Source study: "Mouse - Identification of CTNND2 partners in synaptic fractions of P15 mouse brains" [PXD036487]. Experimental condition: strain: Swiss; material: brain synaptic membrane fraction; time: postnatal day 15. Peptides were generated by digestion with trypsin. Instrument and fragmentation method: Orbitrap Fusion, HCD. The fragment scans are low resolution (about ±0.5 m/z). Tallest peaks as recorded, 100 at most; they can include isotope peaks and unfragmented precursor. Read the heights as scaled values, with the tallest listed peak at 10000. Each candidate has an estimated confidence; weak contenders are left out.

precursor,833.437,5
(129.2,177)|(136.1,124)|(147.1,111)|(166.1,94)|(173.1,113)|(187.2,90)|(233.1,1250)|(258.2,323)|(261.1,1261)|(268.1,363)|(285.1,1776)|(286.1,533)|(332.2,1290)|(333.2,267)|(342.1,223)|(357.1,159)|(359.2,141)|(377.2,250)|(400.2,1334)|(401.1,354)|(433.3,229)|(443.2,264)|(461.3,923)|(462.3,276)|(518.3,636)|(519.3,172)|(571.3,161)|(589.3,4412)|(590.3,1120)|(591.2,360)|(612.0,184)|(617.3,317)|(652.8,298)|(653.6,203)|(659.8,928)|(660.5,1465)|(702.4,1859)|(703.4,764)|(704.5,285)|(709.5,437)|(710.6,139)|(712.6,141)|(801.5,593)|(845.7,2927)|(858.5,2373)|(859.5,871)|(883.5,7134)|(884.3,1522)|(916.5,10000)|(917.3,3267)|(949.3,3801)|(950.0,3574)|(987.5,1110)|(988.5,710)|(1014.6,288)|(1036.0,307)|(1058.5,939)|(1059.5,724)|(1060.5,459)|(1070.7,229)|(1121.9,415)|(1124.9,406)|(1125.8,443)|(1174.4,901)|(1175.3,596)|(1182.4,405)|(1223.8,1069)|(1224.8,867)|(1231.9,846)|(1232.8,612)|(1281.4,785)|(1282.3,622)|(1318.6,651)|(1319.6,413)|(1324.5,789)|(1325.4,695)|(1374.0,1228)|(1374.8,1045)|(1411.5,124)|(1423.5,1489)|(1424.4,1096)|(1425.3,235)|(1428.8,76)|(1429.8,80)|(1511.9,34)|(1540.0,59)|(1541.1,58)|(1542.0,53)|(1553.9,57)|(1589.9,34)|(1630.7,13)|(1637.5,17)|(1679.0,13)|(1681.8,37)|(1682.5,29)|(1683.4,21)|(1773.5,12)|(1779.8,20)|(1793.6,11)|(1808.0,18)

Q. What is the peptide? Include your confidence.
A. FHDPDSAVVAQHLTNTVFVDRALIVVPYAEGVIPDETK
How sure: high

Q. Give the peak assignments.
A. immonium Y at 136.1 | y1 at 147.1 | b2 at 285.1 | y3 at 377.2 | b3 at 400.2 | b3 isotope at 401.1 | y5 at 589.3 | y5 isotope at 590.3 | b12^2 at 652.8 | y12^2 at 659.8 | y6 at 702.4 | y6 isotope at 703.4 | y7 at 801.5 | b23^3 at 845.7 | y8 at 858.5 | y8 isotope at 859.5 | b24^3 at 883.5 | y25^3 or b25^3 at 916.5 | b26^3 at 949.3 | y9 at 987.5 | y9 isotope at 988.5 | y10 at 1058.5 | y10 isotope at 1059.5 | y12 at 1318.6 | y12 isotope at 1319.6 | b24^2 at 1324.5 | y25^2 or b25^2 at 1374.0 | b26^2 at 1423.5

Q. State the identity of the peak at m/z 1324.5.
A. m/z 1324.5 represents b24^2, namely the first 24 residues (FHDPDSAVVAQHLTNTVFVDRALI), charge 2+.

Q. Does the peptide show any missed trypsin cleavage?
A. Uncut after R21; total 1.

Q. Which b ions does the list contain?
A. b2, b3, b12, b23, b24 and b26.

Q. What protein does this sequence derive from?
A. Serine and arginine-rich splicing factor 11 (Srsf11, E9Q6E5), residues 111 to 148.